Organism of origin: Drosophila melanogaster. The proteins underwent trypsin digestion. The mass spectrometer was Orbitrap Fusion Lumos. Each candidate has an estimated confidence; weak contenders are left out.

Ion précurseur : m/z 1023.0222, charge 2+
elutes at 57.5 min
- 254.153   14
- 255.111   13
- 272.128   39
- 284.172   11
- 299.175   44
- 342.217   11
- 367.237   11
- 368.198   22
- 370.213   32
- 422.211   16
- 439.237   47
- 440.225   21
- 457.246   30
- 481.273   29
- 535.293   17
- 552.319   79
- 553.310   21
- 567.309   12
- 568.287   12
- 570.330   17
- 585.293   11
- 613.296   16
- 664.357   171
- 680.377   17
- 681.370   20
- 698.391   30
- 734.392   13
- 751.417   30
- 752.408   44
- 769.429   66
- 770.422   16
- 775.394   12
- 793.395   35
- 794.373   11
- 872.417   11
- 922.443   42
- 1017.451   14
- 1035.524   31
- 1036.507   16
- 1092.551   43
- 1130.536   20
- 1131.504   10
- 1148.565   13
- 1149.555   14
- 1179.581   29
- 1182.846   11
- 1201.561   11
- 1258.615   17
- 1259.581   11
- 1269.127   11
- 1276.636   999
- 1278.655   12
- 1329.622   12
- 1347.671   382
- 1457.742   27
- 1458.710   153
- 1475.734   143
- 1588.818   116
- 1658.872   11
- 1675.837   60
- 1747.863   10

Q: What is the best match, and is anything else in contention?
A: ALNASIQAPSGLEEPC(+57.02)FLK
Estimated confidence: high
Runners-up: none

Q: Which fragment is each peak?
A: 567.309 y4 | 664.357 y5 +P | 793.395 y6 +E | 922.443 y7 +E | 1035.524 y8 +L | 1092.551 y9 +G | 1179.581 y10 +S | 1276.636 y11 +P | 1347.671 y12 +A | 1475.734 y13 +Q | 1588.818 y14 +I | 1675.837 y15 +S | 299.175 b3 +ALN | 370.213 b4 +A | 457.246 b5 +S | 570.330 b6 +I | 698.391 b7 +Q | 769.429 b8 +A | 775.394 y6-H2O | 1258.615 y11-H2O | 1458.710 y13-NH3 | 439.237 b5-H2O | 552.319 b6-H2O | 553.310 b6-NH3 | 680.377 b7-H2O | 681.370 b7-NH3 | 751.417 b8-H2O | 752.408 b8-NH3 | 342.217 a4

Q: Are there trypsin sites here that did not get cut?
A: Count: 0.

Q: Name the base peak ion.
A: The m/z 1276.636 peak is y11, meaning the last 11 residues (PSGLEEPCFLK), charge 1+.

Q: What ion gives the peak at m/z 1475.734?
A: The peak at m/z 1475.734 is the ion y13, which here means the last 13 residues (QAPSGLEEPCFLK), charge 1+.

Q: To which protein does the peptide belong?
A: Filamin-A (cher, Q9VEN1), residues 1546 to 1564; the same sequence is also encoded elsewhere (other genes: 2).